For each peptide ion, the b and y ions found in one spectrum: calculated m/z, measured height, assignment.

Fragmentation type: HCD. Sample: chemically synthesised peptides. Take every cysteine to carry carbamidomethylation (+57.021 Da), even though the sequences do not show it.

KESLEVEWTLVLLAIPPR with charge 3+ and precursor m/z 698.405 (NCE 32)
<peaks>
175.12 / 17.00 <y1>
258.14 / 2.00 <b2>
272.17 / 4.00 <y2>
369.22 / 87.01 <y3>
458.26 / 2.00 <b4>
482.31 / 58.01 <y4>
501.25 / 3.00 <b8++>
551.77 / 10.00 <b9++>
553.35 / 100.00 <y5>
587.30 / 8.00 <b5>
608.32 / 13.00 <b10++>
657.85 / 22.00 <b11++>
666.43 / 74.02 <y6>
686.37 / 10.00 <b6>
714.39 / 7.00 <b12++>
779.51 / 50.98 <y7>
815.41 / 14.00 <b7>
878.58 / 21.00 <y8>
991.67 / 6.00 <y9>
1001.49 / 9.00 <b8>
1102.54 / 23.00 <b9>
1215.63 / 35.01 <b10>
1314.69 / 24.00 <b11>
1427.78 / 9.00 <b12>
</peaks>

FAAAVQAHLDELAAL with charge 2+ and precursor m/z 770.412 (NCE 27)
<peaks>
132.10 / 29.00 <y1>
203.14 / 68.02 <y2>
219.11 / 47.00 <b2>
274.18 / 16.00 <y3>
290.15 / 40.99 <b3>
361.19 / 27.00 <b4>
387.26 / 3.00 <y4>
460.26 / 14.00 <b5>
512.76 / 8.00 <b10++>
577.29 / 100.00 <b11++>
588.31 / 5.00 <b6>
631.33 / 4.00 <y6>
633.83 / 83.01 <b12++>
659.35 / 4.00 <b7>
669.35 / 35.01 <b13++>
704.86 / 6.00 <b14++>
796.41 / 8.00 <b8>
881.47 / 5.00 <y8>
909.49 / 11.00 <b9>
952.51 / 5.00 <y9>
1024.52 / 13.00 <b10>
1080.57 / 11.00 <y10>
1153.56 / 85.99 <b11>
1179.64 / 12.00 <y11>
1250.67 / 7.00 <y12>
1266.65 / 58.98 <b12>
1321.71 / 8.00 <y13>
1337.68 / 62.01 <b13>
1408.72 / 14.00 <b14>
</peaks>

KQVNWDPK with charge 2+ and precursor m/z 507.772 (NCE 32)
<peaks>
147.11 / 11.00 <y1>
244.17 / 100.00 <y2>
257.16 / 3.00 <b2>
356.23 / 6.00 <b3>
359.19 / 1.00 <y3>
470.27 / 1.00 <b4>
545.27 / 1.00 <y4>
656.35 / 1.00 <b5>
659.31 / 3.00 <y5>
758.38 / 9.00 <y6>
771.38 / 43.99 <b6>
886.44 / 6.00 <y7>
</peaks>

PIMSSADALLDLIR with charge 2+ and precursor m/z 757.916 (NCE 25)
<peaks>
175.12 / 8.00 <y1>
211.14 / 71.00 <b2>
288.20 / 4.00 <y2>
342.18 / 24.00 <b3>
401.29 / 9.00 <y3>
429.22 / 15.00 <b4>
516.25 / 7.00 <b5>
516.31 / 13.00 <y4>
587.29 / 8.00 <b6>
629.40 / 18.01 <y5>
652.85 / 13.00 <y12++>
702.31 / 11.00 <b7>
709.39 / 4.00 <y13++>
742.48 / 16.00 <y6>
773.35 / 8.00 <b8>
813.52 / 18.01 <y7>
886.43 / 9.00 <b9>
928.55 / 31.01 <y8>
999.58 / 29.00 <y9>
1086.62 / 30.00 <y10>
1114.54 / 4.00 <b11>
1173.65 / 62.01 <y11>
1227.63 / 3.00 <b12>
1304.69 / 100.00 <y12>
1340.71 / 3.00 <b13>
1417.77 / 7.00 <y13>
</peaks>

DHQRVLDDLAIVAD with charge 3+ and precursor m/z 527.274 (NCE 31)
<peaks>
134.04 / 20.00 <y1>
205.08 / 26.00 <y2>
253.09 / 3.00 <b2>
304.15 / 2.00 <y3>
375.21 / 1.00 <b6++>
432.72 / 2.00 <b7++>
490.23 / 48.00 <b8++>
546.78 / 60.01 <b9++>
582.29 / 100.00 <b10++>
638.84 / 9.00 <b11++>
688.37 / 2.00 <b12++>
749.41 / 1.00 <b6>
864.43 / 2.00 <b7>
979.46 / 6.00 <b8>
1092.54 / 4.00 <b9>
1163.58 / 28.00 <b10>
1276.66 / 5.00 <b11>
</peaks>

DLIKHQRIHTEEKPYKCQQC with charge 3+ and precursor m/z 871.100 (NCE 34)
<peaks>
179.05 / 70.02 <y1>
229.12 / 100.00 <b2>
307.11 / 33.01 <y2>
342.20 / 15.00 <b3>
435.17 / 7.00 <y3>
446.26 / 13.00 <b7++>
502.80 / 4.00 <b8++>
556.25 / 4.00 <y8++>
571.33 / 27.00 <b9++>
595.20 / 15.00 <y4>
621.86 / 12.00 <b10++>
686.38 / 23.00 <b11++>
723.29 / 29.00 <y5>
735.41 / 4.00 <b6>
750.90 / 30.00 <b12++>
814.95 / 50.98 <b13++>
863.47 / 10.00 <b14++>
886.35 / 8.00 <y6>
891.52 / 17.00 <b7>
945.01 / 12.00 <b15++>
983.41 / 50.00 <y7>
1002.97 / 11.00 <y15++>
1004.60 / 8.00 <b8>
1009.05 / 12.00 <b16++>
1071.50 / 27.00 <y16++>
1111.50 / 7.00 <y8>
1135.55 / 18.01 <y17++>
1141.66 / 9.00 <b9>
1153.10 / 6.00 <b18++>
</peaks>